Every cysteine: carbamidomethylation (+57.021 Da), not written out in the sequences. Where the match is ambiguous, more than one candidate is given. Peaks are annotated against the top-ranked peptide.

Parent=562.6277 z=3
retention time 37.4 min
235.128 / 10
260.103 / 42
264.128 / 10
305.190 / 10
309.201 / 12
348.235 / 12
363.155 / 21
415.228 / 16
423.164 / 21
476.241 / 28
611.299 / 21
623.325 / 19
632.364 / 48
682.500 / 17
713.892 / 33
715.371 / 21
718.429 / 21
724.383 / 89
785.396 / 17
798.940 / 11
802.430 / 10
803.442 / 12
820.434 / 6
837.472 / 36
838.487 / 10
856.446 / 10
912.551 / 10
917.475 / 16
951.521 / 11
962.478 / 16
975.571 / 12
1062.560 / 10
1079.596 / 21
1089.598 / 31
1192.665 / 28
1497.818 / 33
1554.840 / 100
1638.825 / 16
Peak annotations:
611.30: y6
724.38: y7 +L
837.47: y8 +L
1079.60: y10 +EL
1192.67: y11 +I
632.36: y12++ +A
713.89: y13++ +Y
1497.82: y14 +A
1554.84: y15 +G
260.10: b3 +MGA
423.16: b4 +Y
962.48: b9
820.43: y8-NH3
1062.56: y10-NH3
838.49: y8 isotope
Best candidate: MGAYAIELLLQGHGGR, probability 0.99
Modifications: none
Chemical formula: C74H120N22O21S
Precursor error: -6.3 ppm
Cleavages seen: 9 of 15
Protein match: ATP-dependent 6-phosphofructokinase (pfkA, A6TGB8)
Residues: 268-283
Species: Klebsiella pneumoniae
Neutral mass: 1684.861 Da
Stretches of unproven order: E7-L8, Q11-R16

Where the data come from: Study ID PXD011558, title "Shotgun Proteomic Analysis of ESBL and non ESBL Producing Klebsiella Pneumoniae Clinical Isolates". Biological source: Klebsiella pneumoniae subsp. pneumoniae KP5-1. Shotgun proteomics of clinical Klebsiella pneumoniae isolates, comparing isolates that produce extended-spectrum beta-lactamase (ESBL) with non-producers. The protease here was trypsin. Recorded on TripleTOF 5600.